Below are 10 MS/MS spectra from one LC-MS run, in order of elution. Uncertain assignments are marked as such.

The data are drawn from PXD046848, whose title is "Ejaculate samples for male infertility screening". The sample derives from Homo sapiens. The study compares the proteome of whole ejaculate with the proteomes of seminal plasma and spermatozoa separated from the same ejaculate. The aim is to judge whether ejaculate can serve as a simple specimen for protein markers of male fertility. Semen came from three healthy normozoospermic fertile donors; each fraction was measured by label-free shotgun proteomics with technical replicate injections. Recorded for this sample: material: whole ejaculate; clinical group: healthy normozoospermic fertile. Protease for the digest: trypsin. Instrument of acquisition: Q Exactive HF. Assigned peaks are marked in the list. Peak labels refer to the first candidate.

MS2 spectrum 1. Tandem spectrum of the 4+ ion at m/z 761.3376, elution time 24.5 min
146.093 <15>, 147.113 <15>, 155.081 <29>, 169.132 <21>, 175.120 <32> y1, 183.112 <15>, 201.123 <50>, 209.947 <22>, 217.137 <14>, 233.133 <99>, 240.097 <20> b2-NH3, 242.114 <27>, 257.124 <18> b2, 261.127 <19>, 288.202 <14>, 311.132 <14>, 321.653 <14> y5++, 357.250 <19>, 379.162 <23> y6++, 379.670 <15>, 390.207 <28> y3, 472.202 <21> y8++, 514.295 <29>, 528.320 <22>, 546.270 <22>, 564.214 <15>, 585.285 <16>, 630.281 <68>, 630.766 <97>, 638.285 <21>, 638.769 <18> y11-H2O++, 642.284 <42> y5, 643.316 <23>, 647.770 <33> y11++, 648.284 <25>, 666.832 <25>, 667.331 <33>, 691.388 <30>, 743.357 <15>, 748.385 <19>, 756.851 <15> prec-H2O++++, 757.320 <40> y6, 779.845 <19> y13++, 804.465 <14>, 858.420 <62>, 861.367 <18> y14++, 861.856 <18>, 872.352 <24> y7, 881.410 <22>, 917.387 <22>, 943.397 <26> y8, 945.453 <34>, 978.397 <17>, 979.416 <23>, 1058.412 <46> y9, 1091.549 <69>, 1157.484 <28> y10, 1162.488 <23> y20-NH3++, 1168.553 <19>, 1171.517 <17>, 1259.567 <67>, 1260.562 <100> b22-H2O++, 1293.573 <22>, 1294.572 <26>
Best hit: QQTESKGSFSIQYTYHVDAN[Deamidated]DHDQSR (0.90)
PTMs: deamidation on N20
Explained intensity: 31%
Backbone bonds with an ion: 12 of 25

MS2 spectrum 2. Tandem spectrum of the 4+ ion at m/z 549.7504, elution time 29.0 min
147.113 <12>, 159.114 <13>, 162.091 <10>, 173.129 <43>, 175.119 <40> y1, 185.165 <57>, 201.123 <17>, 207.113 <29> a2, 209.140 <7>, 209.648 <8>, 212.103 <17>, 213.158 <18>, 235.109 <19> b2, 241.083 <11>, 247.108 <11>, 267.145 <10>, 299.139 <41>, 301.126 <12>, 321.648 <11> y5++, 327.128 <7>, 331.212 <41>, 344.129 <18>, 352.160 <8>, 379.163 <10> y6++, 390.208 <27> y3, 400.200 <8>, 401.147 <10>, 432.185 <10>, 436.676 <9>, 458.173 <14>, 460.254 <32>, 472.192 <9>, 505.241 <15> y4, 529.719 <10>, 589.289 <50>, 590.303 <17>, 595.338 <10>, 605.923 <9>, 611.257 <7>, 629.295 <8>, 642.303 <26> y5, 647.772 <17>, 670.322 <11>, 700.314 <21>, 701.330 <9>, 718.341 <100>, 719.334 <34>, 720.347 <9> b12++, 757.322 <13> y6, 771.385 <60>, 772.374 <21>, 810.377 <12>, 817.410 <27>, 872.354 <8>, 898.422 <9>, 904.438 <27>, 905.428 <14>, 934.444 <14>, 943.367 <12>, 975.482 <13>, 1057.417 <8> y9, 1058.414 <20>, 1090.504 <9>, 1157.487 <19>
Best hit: FSIQYTYHVDANDHDQSR (0.90)
PTMs: none
Explained intensity: 17%
Backbone bonds with an ion: 7 of 17

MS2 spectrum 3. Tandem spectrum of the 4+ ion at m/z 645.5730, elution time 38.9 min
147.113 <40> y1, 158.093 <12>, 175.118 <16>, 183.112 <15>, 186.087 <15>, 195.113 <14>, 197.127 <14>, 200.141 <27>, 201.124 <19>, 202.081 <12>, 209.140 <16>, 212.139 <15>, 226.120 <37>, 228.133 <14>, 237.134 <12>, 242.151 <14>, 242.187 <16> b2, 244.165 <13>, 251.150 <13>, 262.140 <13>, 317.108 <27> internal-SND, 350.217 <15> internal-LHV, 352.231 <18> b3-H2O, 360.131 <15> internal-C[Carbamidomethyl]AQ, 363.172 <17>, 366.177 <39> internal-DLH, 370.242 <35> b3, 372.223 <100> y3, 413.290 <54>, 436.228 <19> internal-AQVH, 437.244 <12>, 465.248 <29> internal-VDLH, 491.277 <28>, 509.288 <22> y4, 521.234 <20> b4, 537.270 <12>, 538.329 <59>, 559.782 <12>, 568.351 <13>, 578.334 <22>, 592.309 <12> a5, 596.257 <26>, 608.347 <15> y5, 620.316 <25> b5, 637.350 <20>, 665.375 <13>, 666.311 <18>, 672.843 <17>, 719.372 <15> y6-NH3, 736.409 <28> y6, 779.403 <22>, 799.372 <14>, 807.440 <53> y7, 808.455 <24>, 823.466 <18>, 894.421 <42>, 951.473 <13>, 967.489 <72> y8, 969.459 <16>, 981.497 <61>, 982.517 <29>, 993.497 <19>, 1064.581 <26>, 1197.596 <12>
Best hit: KLQC[Trioxidation]VDLHVISNDVC[Carbamidomethyl]AQVHPQK (0.85)
PTMs: trioxidation on C4 and carbamidomethylation on C15
Explained intensity: 40%
Backbone bonds with an ion: 11 of 21

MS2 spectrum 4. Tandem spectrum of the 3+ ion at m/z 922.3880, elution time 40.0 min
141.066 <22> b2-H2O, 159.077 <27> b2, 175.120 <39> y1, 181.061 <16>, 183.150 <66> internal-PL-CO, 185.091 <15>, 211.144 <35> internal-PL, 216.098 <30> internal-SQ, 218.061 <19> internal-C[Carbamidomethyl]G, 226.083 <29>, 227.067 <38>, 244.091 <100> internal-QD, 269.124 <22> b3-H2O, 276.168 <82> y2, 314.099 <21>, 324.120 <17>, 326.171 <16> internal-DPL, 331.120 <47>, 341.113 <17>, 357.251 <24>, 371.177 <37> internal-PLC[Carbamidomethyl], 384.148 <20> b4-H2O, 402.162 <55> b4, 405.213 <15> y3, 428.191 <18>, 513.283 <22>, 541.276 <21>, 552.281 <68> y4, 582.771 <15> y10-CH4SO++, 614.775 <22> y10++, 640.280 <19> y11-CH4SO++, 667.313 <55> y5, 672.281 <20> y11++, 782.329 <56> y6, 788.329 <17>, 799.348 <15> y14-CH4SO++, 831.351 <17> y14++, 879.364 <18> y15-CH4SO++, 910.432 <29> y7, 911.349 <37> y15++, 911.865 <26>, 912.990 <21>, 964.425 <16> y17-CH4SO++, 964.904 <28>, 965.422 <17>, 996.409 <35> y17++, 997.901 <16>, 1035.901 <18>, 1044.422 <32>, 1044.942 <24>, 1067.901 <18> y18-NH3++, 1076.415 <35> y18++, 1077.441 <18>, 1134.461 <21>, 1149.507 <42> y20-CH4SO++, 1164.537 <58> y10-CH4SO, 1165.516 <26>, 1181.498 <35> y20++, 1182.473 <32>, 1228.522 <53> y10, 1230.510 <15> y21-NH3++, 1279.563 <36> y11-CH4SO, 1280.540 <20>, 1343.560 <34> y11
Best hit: ASQDPLC[Carbamidomethyl]GLC[Carbamidomethyl]GNFN[Deamidated]GNM[Oxidation]KDDFETR isolated at M+2 (0.90)
PTMs: carbamidomethylation on C7, carbamidomethylation on C10, deamidation on N14 and oxidation on M17
Explained intensity: 69%
Backbone bonds with an ion: 15 of 23

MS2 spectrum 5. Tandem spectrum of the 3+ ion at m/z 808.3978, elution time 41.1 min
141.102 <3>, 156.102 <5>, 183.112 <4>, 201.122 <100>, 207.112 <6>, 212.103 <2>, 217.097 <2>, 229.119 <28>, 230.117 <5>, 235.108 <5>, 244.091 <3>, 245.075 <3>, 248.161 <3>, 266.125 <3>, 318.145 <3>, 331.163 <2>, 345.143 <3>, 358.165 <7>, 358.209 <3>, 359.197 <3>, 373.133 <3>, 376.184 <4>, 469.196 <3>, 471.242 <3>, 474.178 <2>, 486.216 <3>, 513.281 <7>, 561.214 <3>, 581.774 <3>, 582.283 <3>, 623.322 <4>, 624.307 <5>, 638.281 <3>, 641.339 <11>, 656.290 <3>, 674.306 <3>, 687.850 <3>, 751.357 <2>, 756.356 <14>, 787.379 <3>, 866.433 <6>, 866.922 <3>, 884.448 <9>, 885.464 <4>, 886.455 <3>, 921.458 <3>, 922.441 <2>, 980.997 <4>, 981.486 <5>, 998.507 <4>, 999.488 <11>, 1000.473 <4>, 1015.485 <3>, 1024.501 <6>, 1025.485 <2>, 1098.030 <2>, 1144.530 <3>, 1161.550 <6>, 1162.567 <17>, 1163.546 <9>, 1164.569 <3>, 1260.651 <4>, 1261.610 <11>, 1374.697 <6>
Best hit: none found

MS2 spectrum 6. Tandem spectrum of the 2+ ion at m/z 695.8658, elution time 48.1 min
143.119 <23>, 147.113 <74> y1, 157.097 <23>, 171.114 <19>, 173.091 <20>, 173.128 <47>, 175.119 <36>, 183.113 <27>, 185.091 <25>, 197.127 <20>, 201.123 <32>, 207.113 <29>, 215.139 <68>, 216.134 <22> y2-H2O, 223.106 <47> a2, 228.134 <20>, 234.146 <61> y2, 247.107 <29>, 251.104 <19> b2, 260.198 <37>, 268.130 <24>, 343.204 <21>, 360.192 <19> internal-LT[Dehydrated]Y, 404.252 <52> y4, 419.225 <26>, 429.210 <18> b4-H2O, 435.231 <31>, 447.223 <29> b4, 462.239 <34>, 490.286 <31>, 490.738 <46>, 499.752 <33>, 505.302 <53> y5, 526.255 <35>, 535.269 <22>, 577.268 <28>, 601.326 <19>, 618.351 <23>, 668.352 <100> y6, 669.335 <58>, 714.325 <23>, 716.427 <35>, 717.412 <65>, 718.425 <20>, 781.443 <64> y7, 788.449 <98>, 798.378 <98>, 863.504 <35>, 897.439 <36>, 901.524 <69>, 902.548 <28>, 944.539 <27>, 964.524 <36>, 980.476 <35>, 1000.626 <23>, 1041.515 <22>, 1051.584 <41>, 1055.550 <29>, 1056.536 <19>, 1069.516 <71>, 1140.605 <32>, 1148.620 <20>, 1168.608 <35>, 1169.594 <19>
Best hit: YSLT[Dehydrated]YIYTGLSK (0.85)
PTMs: dehydration on T4
Explained intensity: 24%
Backbone bonds with an ion: 8 of 11

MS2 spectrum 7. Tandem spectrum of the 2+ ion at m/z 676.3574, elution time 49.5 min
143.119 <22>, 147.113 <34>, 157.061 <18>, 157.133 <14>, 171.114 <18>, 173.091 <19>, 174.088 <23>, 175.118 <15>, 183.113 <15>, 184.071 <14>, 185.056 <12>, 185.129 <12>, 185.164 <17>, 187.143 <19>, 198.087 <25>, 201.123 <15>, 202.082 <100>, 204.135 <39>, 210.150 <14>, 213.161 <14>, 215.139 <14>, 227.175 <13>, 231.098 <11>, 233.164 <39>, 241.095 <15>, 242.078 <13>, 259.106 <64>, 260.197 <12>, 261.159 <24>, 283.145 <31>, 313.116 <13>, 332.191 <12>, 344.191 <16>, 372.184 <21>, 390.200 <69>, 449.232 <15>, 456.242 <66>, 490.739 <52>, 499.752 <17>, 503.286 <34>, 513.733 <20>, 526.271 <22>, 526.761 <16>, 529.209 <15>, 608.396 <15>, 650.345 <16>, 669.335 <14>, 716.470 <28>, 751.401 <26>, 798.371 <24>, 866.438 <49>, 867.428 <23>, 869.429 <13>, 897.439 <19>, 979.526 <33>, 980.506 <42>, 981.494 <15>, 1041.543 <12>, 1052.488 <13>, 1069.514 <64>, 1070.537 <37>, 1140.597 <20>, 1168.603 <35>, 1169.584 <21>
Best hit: no confident match

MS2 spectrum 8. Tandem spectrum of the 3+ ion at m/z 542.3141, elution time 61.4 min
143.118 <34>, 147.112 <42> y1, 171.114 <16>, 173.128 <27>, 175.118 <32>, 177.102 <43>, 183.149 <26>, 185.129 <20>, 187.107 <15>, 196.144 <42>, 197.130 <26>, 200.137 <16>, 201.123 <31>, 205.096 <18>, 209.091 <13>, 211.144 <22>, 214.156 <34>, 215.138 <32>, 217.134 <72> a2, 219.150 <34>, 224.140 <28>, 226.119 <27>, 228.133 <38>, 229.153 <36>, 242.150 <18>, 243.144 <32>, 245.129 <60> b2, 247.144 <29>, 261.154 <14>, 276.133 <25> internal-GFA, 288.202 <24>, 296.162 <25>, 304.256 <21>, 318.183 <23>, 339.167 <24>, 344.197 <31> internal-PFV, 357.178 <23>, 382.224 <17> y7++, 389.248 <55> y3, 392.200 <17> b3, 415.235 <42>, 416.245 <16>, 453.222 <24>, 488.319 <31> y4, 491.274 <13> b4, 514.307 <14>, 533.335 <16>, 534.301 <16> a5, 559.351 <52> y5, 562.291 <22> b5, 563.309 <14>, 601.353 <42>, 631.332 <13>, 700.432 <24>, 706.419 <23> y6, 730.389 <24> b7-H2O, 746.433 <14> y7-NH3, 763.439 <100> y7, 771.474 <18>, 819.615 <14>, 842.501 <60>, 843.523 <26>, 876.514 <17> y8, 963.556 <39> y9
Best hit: FPFVAVSIGFAVNKK isolated at M+1 (0.99)
PTMs: none
Explained intensity: 36%
Backbone bonds with an ion: 12 of 14

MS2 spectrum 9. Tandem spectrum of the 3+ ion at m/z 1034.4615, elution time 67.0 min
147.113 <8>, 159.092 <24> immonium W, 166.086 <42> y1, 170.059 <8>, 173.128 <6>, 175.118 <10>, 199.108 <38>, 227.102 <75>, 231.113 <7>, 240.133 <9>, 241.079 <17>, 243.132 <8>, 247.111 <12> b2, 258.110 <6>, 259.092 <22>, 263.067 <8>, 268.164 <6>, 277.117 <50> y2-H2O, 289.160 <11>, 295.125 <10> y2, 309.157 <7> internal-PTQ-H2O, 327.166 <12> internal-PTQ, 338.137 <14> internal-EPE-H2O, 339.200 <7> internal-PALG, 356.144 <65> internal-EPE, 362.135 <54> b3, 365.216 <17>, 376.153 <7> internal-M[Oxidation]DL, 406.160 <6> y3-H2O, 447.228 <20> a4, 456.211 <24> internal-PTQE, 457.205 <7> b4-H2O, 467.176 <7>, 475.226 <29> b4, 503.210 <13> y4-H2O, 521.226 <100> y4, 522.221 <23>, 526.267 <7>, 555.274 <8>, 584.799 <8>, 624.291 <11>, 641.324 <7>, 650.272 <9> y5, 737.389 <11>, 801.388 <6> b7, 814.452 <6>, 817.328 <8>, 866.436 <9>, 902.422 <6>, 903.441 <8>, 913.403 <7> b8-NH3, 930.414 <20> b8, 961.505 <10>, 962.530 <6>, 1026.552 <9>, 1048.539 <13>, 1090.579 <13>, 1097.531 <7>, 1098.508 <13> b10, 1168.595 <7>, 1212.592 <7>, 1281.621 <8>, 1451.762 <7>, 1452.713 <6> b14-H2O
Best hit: VM[Oxidation]DLPTQEPALGTTC[Carbamidomethyl]YASGWGSIEPEEF (0.90)
PTMs: oxidation on M2 and carbamidomethylation on C15
Explained intensity: 55%
Backbone bonds with an ion: 10 of 27

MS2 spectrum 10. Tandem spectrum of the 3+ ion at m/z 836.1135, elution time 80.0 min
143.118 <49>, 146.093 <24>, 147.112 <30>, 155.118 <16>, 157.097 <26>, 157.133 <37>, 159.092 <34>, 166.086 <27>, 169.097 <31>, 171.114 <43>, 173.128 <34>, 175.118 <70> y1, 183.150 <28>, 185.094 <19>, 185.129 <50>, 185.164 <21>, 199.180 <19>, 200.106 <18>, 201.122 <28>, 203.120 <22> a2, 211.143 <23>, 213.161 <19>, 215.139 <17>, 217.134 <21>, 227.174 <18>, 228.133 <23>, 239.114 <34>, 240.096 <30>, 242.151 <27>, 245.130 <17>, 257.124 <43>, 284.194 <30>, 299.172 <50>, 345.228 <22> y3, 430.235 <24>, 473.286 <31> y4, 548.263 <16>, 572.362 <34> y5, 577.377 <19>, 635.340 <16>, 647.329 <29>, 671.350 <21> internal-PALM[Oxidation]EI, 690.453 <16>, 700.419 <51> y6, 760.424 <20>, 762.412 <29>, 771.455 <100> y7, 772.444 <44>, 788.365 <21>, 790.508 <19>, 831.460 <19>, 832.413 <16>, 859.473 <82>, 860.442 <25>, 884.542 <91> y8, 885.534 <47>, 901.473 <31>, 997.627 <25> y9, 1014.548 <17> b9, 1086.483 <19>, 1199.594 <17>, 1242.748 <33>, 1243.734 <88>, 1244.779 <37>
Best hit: VMPALM[Oxidation]EILQSDYILAQVQAVR isolated at M+2 (0.65); alternatively VM[Oxidation]PALMEILQSDYILAQVQAVR isolated at M+2 (0.20)